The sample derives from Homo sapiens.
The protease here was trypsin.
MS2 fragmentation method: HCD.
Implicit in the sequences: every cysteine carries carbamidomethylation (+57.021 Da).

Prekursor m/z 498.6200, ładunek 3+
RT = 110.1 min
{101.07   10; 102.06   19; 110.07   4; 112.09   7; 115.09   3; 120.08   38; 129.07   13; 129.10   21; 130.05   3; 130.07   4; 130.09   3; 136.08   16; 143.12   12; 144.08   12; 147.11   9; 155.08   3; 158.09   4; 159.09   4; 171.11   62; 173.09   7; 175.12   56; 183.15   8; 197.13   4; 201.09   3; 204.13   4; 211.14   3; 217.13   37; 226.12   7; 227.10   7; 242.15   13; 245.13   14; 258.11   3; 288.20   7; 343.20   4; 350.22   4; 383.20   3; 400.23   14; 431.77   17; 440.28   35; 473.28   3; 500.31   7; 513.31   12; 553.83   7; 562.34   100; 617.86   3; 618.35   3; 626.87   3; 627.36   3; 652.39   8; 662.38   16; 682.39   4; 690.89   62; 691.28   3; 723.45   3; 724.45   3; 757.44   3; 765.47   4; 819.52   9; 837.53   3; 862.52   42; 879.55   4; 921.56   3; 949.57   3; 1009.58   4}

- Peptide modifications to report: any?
  No.

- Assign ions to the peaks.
  y1 (175.12); y3 (400.23); y4 (513.31); y7 (879.55); y7++ (440.28); y9++ (562.34); y10++ (626.87); y11++ (662.38); y12++ (690.89); b2 (171.11); b3 (242.15); y1-NH3 (158.09); y3-NH3 (383.20); y5-NH3 (652.39); y6-NH3 (765.47); y7-NH3 (862.52); y7-NH3++ (431.77); y9-NH3++ (553.83); y10-H2O++ (617.86); y10-NH3++ (618.35); a2 (143.12); GA internal (129.07); AE-CO internal (173.09); PL-CO internal (183.15); AE internal (201.09); PL internal (211.14); PF-CO internal (217.13); PQ internal (226.12); EP internal (227.10); PF internal (245.13); GAE internal (258.11); PFPLRL internal (724.45); immonium Q (101.07); immonium E (102.06); immonium R-NH3 (112.09); immonium F (120.08)

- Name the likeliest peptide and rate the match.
  LGAEPFPLRLPQR - 90%

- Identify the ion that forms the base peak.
  m/z 562.34 = y9++; the last 9 residues (PFPLRLPQR), charge 2+.

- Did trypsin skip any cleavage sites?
  Cleavage was missed after R9, for a total of 1.